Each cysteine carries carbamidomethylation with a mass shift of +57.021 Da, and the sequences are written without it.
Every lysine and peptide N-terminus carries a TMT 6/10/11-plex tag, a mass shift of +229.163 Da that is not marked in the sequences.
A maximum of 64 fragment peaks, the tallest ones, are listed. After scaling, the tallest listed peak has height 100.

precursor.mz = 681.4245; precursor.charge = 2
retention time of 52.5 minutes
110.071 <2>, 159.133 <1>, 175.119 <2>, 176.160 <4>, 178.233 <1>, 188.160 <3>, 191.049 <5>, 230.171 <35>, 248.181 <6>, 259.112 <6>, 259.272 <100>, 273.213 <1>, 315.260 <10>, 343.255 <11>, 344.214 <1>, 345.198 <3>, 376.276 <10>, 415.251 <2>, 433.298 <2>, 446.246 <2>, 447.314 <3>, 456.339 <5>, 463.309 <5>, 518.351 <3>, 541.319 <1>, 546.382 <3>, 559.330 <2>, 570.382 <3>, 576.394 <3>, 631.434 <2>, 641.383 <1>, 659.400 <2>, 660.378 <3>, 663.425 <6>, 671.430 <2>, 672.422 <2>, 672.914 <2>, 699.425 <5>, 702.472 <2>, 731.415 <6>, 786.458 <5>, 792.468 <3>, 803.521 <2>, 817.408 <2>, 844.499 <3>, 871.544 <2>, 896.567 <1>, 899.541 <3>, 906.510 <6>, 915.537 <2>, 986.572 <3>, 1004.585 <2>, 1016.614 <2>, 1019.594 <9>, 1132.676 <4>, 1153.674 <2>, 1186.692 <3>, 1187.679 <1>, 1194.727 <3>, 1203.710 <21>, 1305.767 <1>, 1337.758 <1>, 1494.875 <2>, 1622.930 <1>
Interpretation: DTLTAIAAK
ID confidence: 90%
Chemical formula: C55[13C]8H110N12[15N]2O18
Calculated monoisotopic mass: 1360.8332 Da
Precursor mass error: +0.9 ppm
Explained intensity: 24%
Bonds covered: 8 of 8
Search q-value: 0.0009
From protein: Putative sporulation-specific glycosylase YdhD (ydhD, O05495)
Position in protein: 56-64
Order taken from the database: none
Marked peaks:
mz,ion
230.171,intact tag
345.198,b1
376.276,y1
446.246,b2
447.314,y2
518.351,y3
541.319,b3-H2O
559.330,b3
631.434,y4
660.378,b4
672.422,precursor-H2O++
672.914,precursor-NH3++
702.472,y5
731.415,b5
803.521,y6
844.499,b6
915.537,b7
986.572,b8
Likely co-fragmented peptide: IINESLSK [z=2] - b2 456.339, y2 463.309, b3 570.382, y3 576.394, y4 663.425, b4 699.425, b5 786.458, y5 792.468, b6 899.541, y6 906.510, y7 1019.594

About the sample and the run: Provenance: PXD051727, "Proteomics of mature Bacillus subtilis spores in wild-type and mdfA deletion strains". The sample was obtained from Bacillus subtilis PY79. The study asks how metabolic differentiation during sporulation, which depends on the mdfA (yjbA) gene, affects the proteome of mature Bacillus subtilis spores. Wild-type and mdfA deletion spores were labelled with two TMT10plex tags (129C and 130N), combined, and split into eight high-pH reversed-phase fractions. Recorded for this sample: strain: PY79; material: mature spores; extract: high pH reversed-phase peptide fraction; fraction: 5. For digestion, trypsin was used. Recorded on Orbitrap Fusion.